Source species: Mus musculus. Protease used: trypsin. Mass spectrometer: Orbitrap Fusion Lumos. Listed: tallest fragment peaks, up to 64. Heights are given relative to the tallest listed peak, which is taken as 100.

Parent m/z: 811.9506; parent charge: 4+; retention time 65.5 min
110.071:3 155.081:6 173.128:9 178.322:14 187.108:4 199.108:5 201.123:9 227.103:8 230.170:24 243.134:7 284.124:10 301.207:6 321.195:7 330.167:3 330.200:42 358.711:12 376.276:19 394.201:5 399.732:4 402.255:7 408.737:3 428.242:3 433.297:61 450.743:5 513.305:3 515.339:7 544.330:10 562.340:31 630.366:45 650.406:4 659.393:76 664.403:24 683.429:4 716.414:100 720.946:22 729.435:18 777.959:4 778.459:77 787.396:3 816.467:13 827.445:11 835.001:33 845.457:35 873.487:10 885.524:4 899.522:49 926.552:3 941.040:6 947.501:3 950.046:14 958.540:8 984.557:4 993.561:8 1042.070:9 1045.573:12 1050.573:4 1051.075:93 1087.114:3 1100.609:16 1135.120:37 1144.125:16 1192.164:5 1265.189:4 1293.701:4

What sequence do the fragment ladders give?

Precursor at m/z 811.9506 and 4+, hence neutral mass 3243.773 Da.

y series, C-terminal end first, starting from the mass of water plus a proton (19.018):
y1 376.276: +357.258 = K(+229.16)
y2 433.297: +57.021 = G
y3 562.340: +129.043 = E
y4 659.393: +97.053 = P
y5 716.414: +57.021 = G
y6 845.457: +129.043 = E
y7 958.540: +113.083 = L/I
y8 1045.573: +87.033 = S
End of the y ladder to MH+: 2199.21 = residues left unassigned

b series, N-terminal end first, starting from the mass of a proton (1.007):
b1 301.207: +300.200 = A with the terminal +229.16
b2 402.255: +101.048 = T
b3 515.339: +113.084 = L/I
b4 630.366: +115.027 = D
b5 729.435: +99.069 = V
b6 816.467: +87.032 = S
b7 873.487: +57.020 = G

Joining the ladders at b 873.487 and y 1045.573: 1326.73 = residues left unassigned

Reading, N- to C-terminus: (+229.16)-ATLDVSG<1326.73>SLEGPEGK(+229.16) (unresolved stretches are given as masses). Mass does not tell L from I, so L stands for either.

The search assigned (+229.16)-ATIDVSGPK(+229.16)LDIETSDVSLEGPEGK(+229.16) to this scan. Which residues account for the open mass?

1326.73 Da is PK(+229.16)LDIETSDV, whose residues add up to 1326.723.
Its calculated mass is 3243.769 Da, and the precursor gives 3243.773.

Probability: 0.99
Peak labels:
m/z 155.081: internal GP
m/z 173.128: internal SL-CO
m/z 187.108: internal VS
m/z 199.108: internal PE-CO
m/z 201.123: internal SL
m/z 227.103: internal PE
m/z 230.170: tag ion
m/z 243.134: internal IE
m/z 284.124: internal EGP
m/z 301.207: b1
m/z 321.195: y4-H2O^2
m/z 330.167: internal TID
m/z 330.200: y4^2
m/z 358.711: y5^2
m/z 376.276: y1
m/z 402.255: b2
m/z 433.297: y2
m/z 515.339: b3
m/z 544.330: y3-H2O
m/z 562.340: y3
m/z 630.366: b4
m/z 659.393: y4
m/z 664.403: b9^2
m/z 683.429: internal PK(+229.16)LD
m/z 716.414: y5
m/z 720.946: b10^2
m/z 729.435: b5
m/z 778.459: b11^2
m/z 816.467: b6
m/z 827.445: y6-H2O
m/z 835.001: b12^2
m/z 845.457: y6
m/z 873.487: b7
m/z 899.522: b13^2
m/z 941.040: b14-H2O^2
m/z 950.046: b14^2
m/z 958.540: y7
m/z 984.557: b15-H2O^2
m/z 993.561: b15^2
m/z 1042.070: b16-H2O^2
m/z 1045.573: y8
m/z 1051.075: b16^2
m/z 1100.609: b17^2
m/z 1135.120: b18-H2O^2
m/z 1144.125: b18^2
m/z 1192.164: b19-NH3^2
m/z 1265.189: b20^2
m/z 1293.701: b21^2